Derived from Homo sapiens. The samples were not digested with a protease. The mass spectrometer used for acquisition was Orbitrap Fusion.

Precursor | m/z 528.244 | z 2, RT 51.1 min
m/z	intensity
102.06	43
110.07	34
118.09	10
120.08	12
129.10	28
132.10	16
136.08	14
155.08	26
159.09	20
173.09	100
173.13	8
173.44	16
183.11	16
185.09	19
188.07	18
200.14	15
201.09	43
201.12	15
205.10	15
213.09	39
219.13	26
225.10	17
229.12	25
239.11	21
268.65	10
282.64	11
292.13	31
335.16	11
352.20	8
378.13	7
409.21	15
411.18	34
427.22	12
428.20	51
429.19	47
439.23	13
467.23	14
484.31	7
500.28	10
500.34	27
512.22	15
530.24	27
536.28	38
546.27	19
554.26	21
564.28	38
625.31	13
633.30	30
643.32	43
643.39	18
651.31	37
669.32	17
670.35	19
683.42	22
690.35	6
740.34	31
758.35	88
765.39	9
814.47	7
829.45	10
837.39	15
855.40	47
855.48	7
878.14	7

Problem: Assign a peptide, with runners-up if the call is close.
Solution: AEPDLTHSW, firm

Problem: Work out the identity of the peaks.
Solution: 205.10 is y1, 292.13 is y2, 429.19 is y3, 530.24 is y4, 643.32 is y5, 758.35 is y6, 855.40 is y7, 428.20 is y7++, 201.09 is b2, 411.18 is y3-H2O, 512.22 is y4-H2O, 625.31 is y5-H2O, 740.34 is y6-H2O, 837.39 is y7-H2O, 173.09 is a2, 185.09 is internal PD-CO, 201.12 is internal DL-CO, 213.09 is internal PD, 225.10 is internal HS, 229.12 is internal DL, 239.11 is internal TH, 352.20 is internal LTH, 427.22 is internal PDLT, 439.23 is internal LTHS, 467.23 is internal DLTH, 564.28 is internal PDLTH, 651.31 is internal PDLTHS, 102.06 is imm. E, 110.07 is imm. H, 159.09 is imm. W

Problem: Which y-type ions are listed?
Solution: y1, y2, y3, y4, y5, y6 and y7.

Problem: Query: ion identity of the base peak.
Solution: Ion a2 is the peak at m/z 173.09: the first 2 residues (AE), charge 1+, minus CO.